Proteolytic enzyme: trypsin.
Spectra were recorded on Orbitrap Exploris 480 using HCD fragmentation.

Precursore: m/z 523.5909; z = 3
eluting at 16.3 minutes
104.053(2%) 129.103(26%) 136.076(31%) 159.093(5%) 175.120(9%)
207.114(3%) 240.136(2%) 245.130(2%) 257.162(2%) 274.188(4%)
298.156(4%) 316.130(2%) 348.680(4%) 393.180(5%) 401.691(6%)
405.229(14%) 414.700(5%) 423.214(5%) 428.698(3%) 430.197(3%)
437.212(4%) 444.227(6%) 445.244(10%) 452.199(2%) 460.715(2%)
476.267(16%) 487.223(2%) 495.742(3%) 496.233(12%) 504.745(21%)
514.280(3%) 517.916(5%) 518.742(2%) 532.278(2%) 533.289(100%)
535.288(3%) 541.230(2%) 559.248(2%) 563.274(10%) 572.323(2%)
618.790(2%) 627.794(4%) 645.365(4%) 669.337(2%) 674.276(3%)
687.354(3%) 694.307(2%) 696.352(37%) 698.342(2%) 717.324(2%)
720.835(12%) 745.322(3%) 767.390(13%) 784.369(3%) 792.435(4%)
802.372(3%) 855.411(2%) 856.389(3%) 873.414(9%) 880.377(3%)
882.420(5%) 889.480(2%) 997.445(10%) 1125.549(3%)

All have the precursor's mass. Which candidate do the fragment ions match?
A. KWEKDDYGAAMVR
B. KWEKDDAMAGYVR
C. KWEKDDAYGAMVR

It's C: KWEKDDAYGAMVR.

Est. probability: 99%
Ions assigned: 533.29 y5, 696.35 y6, 136.08 imm. Y, 476.27 y4, 405.23 y3, 767.39 y7, 720.84 y12²⁺, 563.27 y10²⁺, 997.45 y9, 873.41 b7, 175.12 y1, 401.69 b6²⁺, 444.23 b3, 159.09 imm. W, 882.42 y8, 393.18 b6-NH3²⁺, 517.92 parent-NH3³⁺, 274.19 y2, 348.68 y6²⁺, 298.16 b2-NH3, 627.79 y11²⁺, 437.21 b7²⁺, 430.20 KDDA internal, 1125.55 y10, 802.37 b6, 687.35 b5, 428.70 b7-NH3²⁺, 856.39 b7-NH3, 784.37 b6-H2O, 257.16 y2-NH3, 104.05 imm. M, 855.41 b7-H2O, 316.13 WE internal, 618.79 y11-H2O²⁺, 572.32 b4, 518.74 b8²⁺, 669.34 b5-H2O